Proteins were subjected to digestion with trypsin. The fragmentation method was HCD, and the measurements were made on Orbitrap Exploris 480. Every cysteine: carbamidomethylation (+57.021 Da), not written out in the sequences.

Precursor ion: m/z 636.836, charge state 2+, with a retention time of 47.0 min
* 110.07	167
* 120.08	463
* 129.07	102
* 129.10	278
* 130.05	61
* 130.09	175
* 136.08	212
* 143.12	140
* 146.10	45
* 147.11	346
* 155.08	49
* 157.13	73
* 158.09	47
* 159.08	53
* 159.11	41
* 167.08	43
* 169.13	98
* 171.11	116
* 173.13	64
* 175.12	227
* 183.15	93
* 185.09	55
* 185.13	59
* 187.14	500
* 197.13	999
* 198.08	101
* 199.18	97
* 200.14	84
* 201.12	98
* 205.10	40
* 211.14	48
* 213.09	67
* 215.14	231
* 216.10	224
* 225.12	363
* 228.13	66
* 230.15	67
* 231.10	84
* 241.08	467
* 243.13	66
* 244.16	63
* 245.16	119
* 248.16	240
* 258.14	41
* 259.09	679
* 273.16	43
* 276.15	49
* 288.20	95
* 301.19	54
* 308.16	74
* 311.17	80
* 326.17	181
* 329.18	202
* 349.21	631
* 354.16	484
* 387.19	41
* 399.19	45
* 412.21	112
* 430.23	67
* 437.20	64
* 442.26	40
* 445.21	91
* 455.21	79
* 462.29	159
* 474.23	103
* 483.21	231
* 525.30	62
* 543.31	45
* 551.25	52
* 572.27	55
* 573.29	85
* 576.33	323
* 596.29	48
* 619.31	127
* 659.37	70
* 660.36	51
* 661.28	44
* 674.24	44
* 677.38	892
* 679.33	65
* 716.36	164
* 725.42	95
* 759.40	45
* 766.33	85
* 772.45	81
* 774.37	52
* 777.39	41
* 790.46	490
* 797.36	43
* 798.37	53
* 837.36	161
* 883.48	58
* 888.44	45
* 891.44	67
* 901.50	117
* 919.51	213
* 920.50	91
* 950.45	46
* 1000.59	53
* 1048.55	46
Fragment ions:
y(1) +K: 147.11
y(2) +T: 248.16
y(3) +T: 349.21
y(4) +I: 462.29
y(5) +N: 576.33
y(6) +T: 677.38
y(7) +L: 790.46
y(8) +E: 919.51
y(9) +E: 1048.55
b(2) +[Gln->pyro-Glu]-QI: 225.12
b(3) +E: 354.16
b(4) +E: 483.21
b(5) +L: 596.29
y(1)-H2O: 129.10
y(1)-NH3: 130.09
y(2)-H2O: 230.15
y(6)-H2O: 659.37
y(7)-H2O: 772.45
y(8)-H2O: 901.50
b(6)-H2O: 679.33
a(2): 197.13
a(3): 326.17
a(4): 455.21
internal LT-CO: 187.14
internal TN-H2O: 198.08
internal NI-CO: 200.14
internal LT: 215.14
internal TN: 216.10
internal NI: 228.13
internal EE-CO: 231.10
internal EE-H2O: 241.08
internal IE: 243.13
internal EE: 259.09
internal LTN-H2O: 311.17
internal LTN: 329.18
internal TNIT: 430.23
internal LTNI: 442.26
Rank 1: [Gln->pyro-Glu]-QIEELTNITTK, probability 99%
Modified residues: cyclisation to pyroglutamate on the N-terminus; Theoretical neutral mass: 1271.6609 Da; Intensity explained: 64%; Backbone bonds with an ion: 9 of 10; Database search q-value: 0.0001; Measured neutral mass: 1271.657 Da; Order taken from the database: Q1-I2